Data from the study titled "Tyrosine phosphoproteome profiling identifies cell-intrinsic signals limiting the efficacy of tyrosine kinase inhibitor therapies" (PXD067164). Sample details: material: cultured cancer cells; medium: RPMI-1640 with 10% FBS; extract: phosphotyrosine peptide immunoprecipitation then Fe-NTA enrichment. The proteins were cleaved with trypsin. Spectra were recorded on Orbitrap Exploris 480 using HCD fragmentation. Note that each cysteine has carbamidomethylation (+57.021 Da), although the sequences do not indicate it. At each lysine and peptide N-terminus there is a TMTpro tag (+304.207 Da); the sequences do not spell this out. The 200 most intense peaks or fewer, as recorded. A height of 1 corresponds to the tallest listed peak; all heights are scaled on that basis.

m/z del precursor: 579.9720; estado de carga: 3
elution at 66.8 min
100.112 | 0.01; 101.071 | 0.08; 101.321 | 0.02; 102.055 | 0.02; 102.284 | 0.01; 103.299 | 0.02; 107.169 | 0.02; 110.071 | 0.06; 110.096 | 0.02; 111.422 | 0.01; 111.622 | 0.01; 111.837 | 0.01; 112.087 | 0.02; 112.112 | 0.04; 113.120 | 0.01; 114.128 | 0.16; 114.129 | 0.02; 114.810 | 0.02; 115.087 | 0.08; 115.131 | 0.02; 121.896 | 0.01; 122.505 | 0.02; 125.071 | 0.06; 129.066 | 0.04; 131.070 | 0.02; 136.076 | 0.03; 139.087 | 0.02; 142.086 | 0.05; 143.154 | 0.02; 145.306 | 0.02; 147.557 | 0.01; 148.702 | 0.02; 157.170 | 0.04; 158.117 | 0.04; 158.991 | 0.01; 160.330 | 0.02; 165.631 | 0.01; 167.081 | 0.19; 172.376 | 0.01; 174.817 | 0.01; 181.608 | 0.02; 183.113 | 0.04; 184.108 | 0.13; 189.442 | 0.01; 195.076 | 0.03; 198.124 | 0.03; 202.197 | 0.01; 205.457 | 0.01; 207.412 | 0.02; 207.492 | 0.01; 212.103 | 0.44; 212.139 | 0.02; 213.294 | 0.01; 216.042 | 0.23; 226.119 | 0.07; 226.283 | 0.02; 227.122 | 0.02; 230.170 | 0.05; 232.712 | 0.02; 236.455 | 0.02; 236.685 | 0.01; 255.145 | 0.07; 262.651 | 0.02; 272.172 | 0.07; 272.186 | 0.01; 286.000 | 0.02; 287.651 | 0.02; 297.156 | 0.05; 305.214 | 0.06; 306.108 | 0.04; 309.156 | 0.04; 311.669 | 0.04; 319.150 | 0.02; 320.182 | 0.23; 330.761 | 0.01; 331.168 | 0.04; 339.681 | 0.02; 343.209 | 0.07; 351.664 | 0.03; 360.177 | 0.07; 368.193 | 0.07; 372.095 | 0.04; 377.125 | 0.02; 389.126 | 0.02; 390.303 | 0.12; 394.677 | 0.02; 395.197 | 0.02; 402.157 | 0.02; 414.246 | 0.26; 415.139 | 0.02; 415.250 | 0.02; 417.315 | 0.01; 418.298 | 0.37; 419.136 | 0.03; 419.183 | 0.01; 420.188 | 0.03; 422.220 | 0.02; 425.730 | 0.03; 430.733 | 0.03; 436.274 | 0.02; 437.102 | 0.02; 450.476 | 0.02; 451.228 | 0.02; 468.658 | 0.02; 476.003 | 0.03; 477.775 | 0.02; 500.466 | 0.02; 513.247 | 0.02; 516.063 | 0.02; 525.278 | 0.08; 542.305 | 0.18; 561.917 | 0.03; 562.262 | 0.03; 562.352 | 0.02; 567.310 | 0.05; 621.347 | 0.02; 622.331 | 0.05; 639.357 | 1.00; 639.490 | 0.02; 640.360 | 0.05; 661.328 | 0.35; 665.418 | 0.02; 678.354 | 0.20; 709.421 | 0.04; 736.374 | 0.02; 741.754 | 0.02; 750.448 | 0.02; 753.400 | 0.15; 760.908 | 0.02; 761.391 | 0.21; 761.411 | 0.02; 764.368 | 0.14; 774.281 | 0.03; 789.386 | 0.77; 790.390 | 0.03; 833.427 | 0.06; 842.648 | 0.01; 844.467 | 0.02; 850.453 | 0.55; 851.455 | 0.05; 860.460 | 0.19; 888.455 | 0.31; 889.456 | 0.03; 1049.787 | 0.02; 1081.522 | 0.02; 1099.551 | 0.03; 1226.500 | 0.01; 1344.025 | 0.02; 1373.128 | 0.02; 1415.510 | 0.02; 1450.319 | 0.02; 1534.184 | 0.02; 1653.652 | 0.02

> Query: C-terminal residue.
Residue: arginine (R).

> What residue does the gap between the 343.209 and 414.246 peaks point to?
That is a gap of 71.037, so it matches alanine (A) (residue mass 71.037).

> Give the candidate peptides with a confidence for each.
- LY[Phospho]QVPNPQAAPR: 0.99

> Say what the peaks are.
272.17: y2, 343.21: y3, 414.25: y4, 542.31: y5, 639.36: y6, 320.18: y6^2, 753.40: y7, 850.45: y8, 425.73: y8^2, 418.30: b1, 661.33: b2, 789.39: b3, 888.46: b4, 1099.55: b6, 255.15: y2-NH3, 525.28: y5-NH3, 622.33: y6-NH3, 311.67: y6-NH3^2, 736.37: y7-NH3, 833.43: y8-NH3, 390.30: a1, 761.39: a3, 860.46: a4, 184.11: internal-PN-CO, 198.12: internal-PQ-CO, 212.10: internal-PN, 226.12: internal-PQ, 297.16: internal-PQA, 309.16: internal-PNP, 368.19: internal-PQAA, 372.10: internal-Y[Phospho]Q, 101.07: imm Q, 112.09: imm R-NH3, 136.08: imm Y, 216.04: imm Y(ph), 305.21: intact tag, 227.12: internal-PQ+i, 415.25: y4+i, 640.36: y6+i, 790.39: b3+i, 851.46: y8+i, 889.46: b4+i